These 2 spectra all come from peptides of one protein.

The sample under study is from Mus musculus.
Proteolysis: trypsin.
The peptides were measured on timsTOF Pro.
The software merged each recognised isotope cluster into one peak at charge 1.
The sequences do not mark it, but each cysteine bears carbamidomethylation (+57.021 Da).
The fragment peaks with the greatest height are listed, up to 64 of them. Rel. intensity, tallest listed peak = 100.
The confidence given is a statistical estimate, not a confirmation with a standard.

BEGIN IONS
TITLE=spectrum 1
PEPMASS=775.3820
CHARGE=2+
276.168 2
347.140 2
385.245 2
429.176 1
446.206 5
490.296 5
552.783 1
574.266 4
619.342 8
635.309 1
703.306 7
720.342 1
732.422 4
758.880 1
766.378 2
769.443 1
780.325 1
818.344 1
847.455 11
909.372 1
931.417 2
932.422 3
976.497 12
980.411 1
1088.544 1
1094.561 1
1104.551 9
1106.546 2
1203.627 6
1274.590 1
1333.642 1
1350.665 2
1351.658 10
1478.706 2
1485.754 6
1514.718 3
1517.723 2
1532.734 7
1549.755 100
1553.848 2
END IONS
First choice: AQM[+15.9949]VQEDLEK[+86.0368]TR (prob. 90%)
Assignments: 276.168 y2; 490.296 y3; 619.342 y4; 732.422 y5; 847.455 y6; 976.497 y7; 1104.551 y8; 552.783 y8^2; 1203.627 y9; 1350.665 y10; 1478.706 y11; 347.140 b3; 446.206 b4; 574.266 b5; 703.306 b6; 818.344 b7; 931.417 b8; 1274.590 b10; 1333.642 y10-NH3; 429.176 b4-NH3; 766.378 parent-H2O^2; 1549.755 parent

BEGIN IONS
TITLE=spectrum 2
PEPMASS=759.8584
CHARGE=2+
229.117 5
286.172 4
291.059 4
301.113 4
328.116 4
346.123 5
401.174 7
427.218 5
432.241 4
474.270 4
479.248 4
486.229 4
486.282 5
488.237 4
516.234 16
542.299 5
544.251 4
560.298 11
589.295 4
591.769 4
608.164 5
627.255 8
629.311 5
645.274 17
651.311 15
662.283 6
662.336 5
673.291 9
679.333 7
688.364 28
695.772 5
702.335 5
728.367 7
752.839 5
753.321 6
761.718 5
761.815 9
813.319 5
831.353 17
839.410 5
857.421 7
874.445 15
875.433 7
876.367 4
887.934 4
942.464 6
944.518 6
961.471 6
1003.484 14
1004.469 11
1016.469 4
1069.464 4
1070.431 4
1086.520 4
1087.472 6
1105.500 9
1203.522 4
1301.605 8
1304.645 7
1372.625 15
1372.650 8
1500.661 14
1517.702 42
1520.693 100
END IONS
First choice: ESEAVEWQQK[+86.0368]AQ (prob. 90%)
Assignments: 432.241 y3; 560.298 y4; 688.364 y5; 874.445 y6; 1003.484 y7; 346.123 b3; 516.234 b5; 645.274 b6; 831.353 b7; 1087.472 b9; 1301.605 b10; 651.311 b10^2; 1372.650 b11; 857.421 y6-NH3; 328.116 b3-H2O; 627.255 b6-H2O; 1069.464 b9-H2O; 1070.431 b9-NH3; 488.237 a5

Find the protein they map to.
Moesin (Msn, P26041).

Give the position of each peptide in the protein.
ESEAVEWQQKAQ (439-450), AQMVQEDLEKTR (449-460).

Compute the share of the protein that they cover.
The protein has 577 residues and they cover 22 of them (4%).